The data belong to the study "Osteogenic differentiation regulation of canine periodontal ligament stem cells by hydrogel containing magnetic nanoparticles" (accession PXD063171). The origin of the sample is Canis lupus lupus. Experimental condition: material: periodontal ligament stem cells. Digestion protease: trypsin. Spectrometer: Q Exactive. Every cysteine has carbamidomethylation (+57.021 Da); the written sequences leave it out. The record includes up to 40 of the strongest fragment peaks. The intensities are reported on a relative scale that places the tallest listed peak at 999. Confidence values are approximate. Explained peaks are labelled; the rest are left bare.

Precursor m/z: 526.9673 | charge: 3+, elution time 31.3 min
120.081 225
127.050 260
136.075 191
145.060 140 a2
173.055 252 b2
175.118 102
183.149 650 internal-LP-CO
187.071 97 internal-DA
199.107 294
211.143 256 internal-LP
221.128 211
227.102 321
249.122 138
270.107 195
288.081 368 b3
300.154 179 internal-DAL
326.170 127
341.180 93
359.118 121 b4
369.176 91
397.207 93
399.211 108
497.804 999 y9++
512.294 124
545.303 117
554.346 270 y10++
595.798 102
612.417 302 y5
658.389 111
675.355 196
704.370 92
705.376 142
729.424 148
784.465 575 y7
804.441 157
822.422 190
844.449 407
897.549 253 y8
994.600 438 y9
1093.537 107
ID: GDDALLPIGDLRPVK, 99%
Modified residues: none
Intensity explained: 53%
Cleavages seen: 8 of 14
Organism: Canis lupus
Order not fixed by the main ion series: G1-D2, G9-D10, L11-K15